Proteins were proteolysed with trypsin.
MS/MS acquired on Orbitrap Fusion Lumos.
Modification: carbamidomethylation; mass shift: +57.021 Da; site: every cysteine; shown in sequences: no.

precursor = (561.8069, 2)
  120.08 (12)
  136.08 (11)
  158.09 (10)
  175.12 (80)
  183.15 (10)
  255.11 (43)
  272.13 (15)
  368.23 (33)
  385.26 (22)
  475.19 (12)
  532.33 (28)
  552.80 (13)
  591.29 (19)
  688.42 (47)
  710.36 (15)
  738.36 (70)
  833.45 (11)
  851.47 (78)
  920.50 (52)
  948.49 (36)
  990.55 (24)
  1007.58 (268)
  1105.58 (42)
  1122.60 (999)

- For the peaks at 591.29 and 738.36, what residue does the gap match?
  The step is 147.07; phenylalanine (F) has residue mass 147.07 and matches it.

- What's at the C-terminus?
  That is arginine (R).

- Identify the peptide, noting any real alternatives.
  DRYGVFPLR
Match probability: 0.99
Alternatives: -

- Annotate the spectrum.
  175.12 (y1), 385.26 (y3), 532.33 (y4), 688.42 (y6), 851.47 (y7), 1007.58 (y8), 272.13 (b2), 591.29 (b5), 738.36 (b6), 948.49 (b8), 158.09 (y1-NH3), 368.23 (y3-NH3), 990.55 (y8-NH3), 255.11 (b2-NH3), 475.19 (b4-NH3), 710.36 (a6), 920.50 (a8), 552.80 (precursor-H2O^2), 1122.60 (precursor), 120.08 (imm F), 136.08 (imm Y)